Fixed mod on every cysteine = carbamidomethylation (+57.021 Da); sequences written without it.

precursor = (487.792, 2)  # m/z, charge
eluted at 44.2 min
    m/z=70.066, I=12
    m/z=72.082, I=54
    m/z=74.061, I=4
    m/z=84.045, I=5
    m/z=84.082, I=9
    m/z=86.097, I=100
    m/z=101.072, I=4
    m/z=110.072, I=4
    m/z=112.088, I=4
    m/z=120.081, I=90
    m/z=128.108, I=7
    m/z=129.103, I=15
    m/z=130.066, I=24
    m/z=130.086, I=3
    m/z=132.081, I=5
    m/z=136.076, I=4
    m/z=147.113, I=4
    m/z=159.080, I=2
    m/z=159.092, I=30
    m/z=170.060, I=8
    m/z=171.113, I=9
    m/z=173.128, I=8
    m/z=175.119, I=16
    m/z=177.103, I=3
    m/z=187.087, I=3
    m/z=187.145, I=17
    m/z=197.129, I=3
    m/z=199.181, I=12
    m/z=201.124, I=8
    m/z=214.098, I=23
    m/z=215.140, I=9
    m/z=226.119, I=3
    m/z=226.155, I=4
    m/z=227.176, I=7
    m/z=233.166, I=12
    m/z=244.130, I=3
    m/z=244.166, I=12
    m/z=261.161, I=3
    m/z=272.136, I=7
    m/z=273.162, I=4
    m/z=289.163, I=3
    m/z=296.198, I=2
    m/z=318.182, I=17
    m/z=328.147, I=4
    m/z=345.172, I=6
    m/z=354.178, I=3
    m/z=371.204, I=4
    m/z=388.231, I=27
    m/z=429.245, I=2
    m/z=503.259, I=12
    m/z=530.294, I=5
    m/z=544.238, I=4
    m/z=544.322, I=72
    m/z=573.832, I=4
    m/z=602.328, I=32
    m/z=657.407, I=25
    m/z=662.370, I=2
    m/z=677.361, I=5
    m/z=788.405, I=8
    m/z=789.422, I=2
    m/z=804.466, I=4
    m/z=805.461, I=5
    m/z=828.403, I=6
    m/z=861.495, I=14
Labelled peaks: 175.119 = y_1 +R, 289.163 = y_2 +N, 388.231 = y_3 +V, 544.322 = y_5 +GV, 657.407 = y_6 +I, 861.495 = y_8 +GF, 171.113 = b_2 +LG, 318.182 = b_3 +F, 272.136 = y_2-NH3, 371.204 = y_3-NH3, 233.166 = int FI-CO, 261.161 = int FI, 72.082 = imm V, 86.097 = imm L/I, 112.088 = imm R-NH3, 120.081 = imm F
Putative peptide: LGFIGVVNR [0.99]
Mods: none; Matched intensity: 55%; Cleavages seen: 7 of 8; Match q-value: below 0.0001; Protein: dynamin GTPase (FUG_LOCUS580596, A0A4U9EZ83); Protein positions: 249-257; Species: Gibberella zeae; Residues the ladder does not order: G5-V6

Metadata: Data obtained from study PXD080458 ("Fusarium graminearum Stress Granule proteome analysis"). Species of origin: Fusarium graminearum. The study characterises heat shock-induced stress granule-like structures in the wheat pathogen Fusarium graminearum, using purification followed by RNA-seq and proteomics. Proteins in the stress granule-enriched fraction were compared with whole-cell lysate under heat shock to find putative stress granule components, such as the mRNA export factor FgYra1. Recorded for this sample: extract: stress granule-enriched fraction. The protease used was trypsin. For these measurements the instrument was Q Exactive.